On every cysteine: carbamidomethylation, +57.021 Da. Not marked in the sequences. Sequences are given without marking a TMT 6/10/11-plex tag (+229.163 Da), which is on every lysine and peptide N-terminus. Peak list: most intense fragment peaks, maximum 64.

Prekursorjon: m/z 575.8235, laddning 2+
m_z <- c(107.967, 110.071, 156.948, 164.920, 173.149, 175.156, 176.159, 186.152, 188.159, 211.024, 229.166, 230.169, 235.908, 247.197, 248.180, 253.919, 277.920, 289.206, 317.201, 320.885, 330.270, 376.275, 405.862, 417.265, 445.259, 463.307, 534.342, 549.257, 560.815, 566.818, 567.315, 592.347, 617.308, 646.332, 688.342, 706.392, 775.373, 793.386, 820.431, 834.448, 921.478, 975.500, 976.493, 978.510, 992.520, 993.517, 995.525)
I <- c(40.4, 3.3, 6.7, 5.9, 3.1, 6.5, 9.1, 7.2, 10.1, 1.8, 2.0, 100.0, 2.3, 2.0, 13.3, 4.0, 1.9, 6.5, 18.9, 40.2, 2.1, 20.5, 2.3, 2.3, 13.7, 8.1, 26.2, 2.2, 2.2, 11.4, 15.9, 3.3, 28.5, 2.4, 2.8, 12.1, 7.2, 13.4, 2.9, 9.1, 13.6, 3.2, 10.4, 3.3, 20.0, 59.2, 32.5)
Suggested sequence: SQGDASK (confidence 98%)
PTMs: only the fixed ones; Chemical formula: C42[13C]8H85N11[15N]2O17; Share of listed intensity explained: 46%; Backbone bonds with an ion: 5 of 6; Residues whose order the peaks leave open: G3-D4
Explained peaks:
cleaved tag: 230.169
a1: 289.206
b1: 317.201
y1: 376.275
a2: 417.265
b2: 445.259
y2: 463.307
y3: 534.342
p-H2O 2+: 566.818
p-NH3 2+: 567.315
b4: 617.308
b5: 688.342
y5: 706.392
b6: 775.373
y6: 834.448

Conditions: The sample was prepared from Mus musculus. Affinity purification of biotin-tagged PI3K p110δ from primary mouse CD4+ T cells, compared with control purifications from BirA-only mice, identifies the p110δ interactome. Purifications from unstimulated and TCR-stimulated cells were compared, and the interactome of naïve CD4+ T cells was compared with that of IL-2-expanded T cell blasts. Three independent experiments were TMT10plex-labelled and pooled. Conditions of this sample: material: CD4+ T cell blasts; extract: streptavidin affinity purification; mixed: p110δ-AviTag vs control pull-down, unstimulated vs TCR-stimulated. Proteins were proteolysed with trypsin. Which instrument and fragmentation? Q Exactive Plus and HCD.